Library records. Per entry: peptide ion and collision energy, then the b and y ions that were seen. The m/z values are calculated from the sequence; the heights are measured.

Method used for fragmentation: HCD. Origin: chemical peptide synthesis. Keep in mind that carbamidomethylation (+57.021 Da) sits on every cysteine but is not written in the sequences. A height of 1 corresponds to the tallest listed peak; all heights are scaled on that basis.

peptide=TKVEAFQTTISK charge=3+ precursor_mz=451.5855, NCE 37
147.113		0.39 [y1]
230.150		0.23 [b2]
234.145		1.00 [y2]
265.153		0.01 [b5(2+)]
329.218		0.15 [b3]
347.229		0.29 [y3]
448.277		0.24 [y4]
453.240		0.01 [b8(2+)]
458.261		0.10 [b4]
529.298		0.36 [b5]
549.324		0.43 [y5]
560.306		0.07 [b10(2+)]
676.366		0.08 [b6]
677.383		0.11 [y6]
1006.520		0.01 [b9]

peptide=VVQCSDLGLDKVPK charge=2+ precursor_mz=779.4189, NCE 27
147.113		0.04 [y1]
199.144		0.17 [b2]
244.166		1.00 [y2]
327.203		0.19 [b3]
343.234		0.09 [y3]
471.329		0.14 [y4]
487.233		0.06 [b4]
574.265		0.01 [b5]
586.356		0.07 [y5]
616.321		0.07 [y11(2+)]
657.840		0.01 [b12(2+)]
680.350		0.61 [y12(2+)]
689.292		0.11 [b6]
699.440		0.03 [y6]
706.366		0.01 [b13(2+)]
729.885		0.25 [y13(2+)]
756.461		0.20 [y7]
802.376		0.05 [b7]
859.398		0.04 [b8]
869.545		0.16 [y8]
972.482		0.04 [b9]
984.572		0.10 [y9]
1071.604		0.20 [y10]
1087.509		0.06 [b10]
1215.604		0.08 [b11]
1231.635		0.35 [y11]
1314.672		0.51 [b12]
1359.694		0.13 [y12]

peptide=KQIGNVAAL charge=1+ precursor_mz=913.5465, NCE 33
257.161		0.16 [b2]
370.245		0.74 [b3]
427.266		0.36 [b4]
541.309		0.41 [b5]
640.378		1.00 [b6]
711.415		0.76 [b7]
782.452		0.67 [b8]

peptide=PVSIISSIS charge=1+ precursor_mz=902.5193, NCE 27
197.128		0.17 [b2]
219.134		0.03 [y2]
284.160		0.46 [b3]
306.166		0.01 [y3]
393.198		0.04 [y4]
397.245		1.00 [b4]
506.282		0.38 [y5]
510.329		0.65 [b5]
597.361		0.40 [b6]
619.366		0.07 [y6]
684.393		0.32 [b7]
706.398		0.07 [y7]
797.477		0.32 [b8]

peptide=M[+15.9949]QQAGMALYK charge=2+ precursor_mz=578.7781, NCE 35
147.113		0.73 [y1]
276.101		0.65 [b2]
310.176		1.00 [y2]
404.160		0.29 [b3]
423.260		0.36 [y3]
494.297		0.41 [y4]
625.338		0.09 [y5]
682.359		0.75 [y6]
734.296		0.07 [b7]
753.396		1.00 [y7]
881.455		0.45 [y8]
1009.514		0.06 [y9]

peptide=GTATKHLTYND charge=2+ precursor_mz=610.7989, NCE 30
134.045		0.07 [y1]
159.076		0.33 [b2]
248.088		1.00 [y2]
331.161		0.15 [b4]
405.727		0.30 [b8(2+)]
411.151		0.30 [y3]
487.259		0.25 [b9(2+)]
496.246		0.14 [y8(2+)]
512.199		0.13 [y4]
531.764		0.28 [y9(2+)]
544.280		0.44 [b10(2+)]
582.288		0.16 [y10(2+)]
596.315		0.13 [b6]
709.399		0.50 [b7]
762.342		0.20 [y6]
810.447		0.49 [b8]
890.437		0.18 [y7]
973.510		0.30 [b9]
991.484		0.23 [y8]
1062.521		0.20 [y9]

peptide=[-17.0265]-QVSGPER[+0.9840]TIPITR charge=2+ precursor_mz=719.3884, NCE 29
175.119		0.04 [y1]
276.167		0.07 [y2]
355.161		0.04 [b4]
389.251		0.03 [y3]
452.214		0.01 [b5]
486.303		1.00 [y4]
542.311		0.16 [y9(2+)]
570.822		0.05 [y10(2+)]
581.257		0.13 [b6]
599.388		0.14 [y5]
614.338		0.04 [y11(2+)]
700.435		0.39 [y6]
738.342		0.01 [b7]
839.389		0.02 [b8]
857.520		0.09 [y7]
1083.616		0.02 [y9]

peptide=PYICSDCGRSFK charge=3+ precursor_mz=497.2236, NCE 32
147.113		0.37 [y1]
261.123		0.74 [b2]
294.181		0.08 [y2]
297.672		0.02 [y5(2+)]
374.207		0.13 [b3]
377.687		0.55 [y6(2+)]
381.213		0.05 [y3]
435.200		0.13 [y7(2+)]
478.716		0.16 [y8(2+)]
534.238		0.07 [b4]
537.314		0.02 [y4]
558.732		1.00 [y9(2+)]
594.336		0.25 [y5]
598.745		0.04 [b10(2+)]
615.274		0.64 [y10(2+)]
696.805		0.44 [y11(2+)]
736.297		0.03 [b6]
754.366		0.70 [y6]
869.393		0.36 [y7]
956.425		0.61 [y8]
1116.456		0.41 [y9]

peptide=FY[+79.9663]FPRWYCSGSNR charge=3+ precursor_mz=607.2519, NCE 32
175.119		0.06 [y1]
340.643		0.02 [y6(2+)]
376.194		0.02 [y3]
391.105		0.38 [b2]
396.167		0.02 [b5(2+)]
433.215		0.07 [y4]
489.207		0.02 [b6(2+)]
520.247		0.14 [y5]
538.174		0.05 [b3]
593.265		0.08 [y9(2+)]
641.791		0.72 [y10(2+)]
680.278		0.17 [y6]
715.325		1.00 [y11(2+)]
791.328		0.02 [b5]
836.840		0.65 [y12(2+)]
843.341		0.04 [y7]
977.407		0.03 [b6]
1029.421		0.05 [y8]
1140.470		0.02 [b7]

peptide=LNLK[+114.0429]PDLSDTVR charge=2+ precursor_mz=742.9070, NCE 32
175.119		0.02 [y1]
228.134		0.18 [b2]
341.218		0.05 [b3]
375.235		0.05 [y3]
451.733		0.01 [y8(2+)]
490.262		0.01 [y4]
572.801		0.06 [y9(2+)]
577.294		0.02 [y5]
583.356		0.06 [b4]
629.344		0.01 [y10(2+)]
690.378		0.13 [y6]
805.405		0.02 [y7]
902.458		1.00 [y8]
1144.596		0.08 [y9]
1257.680		0.03 [y10]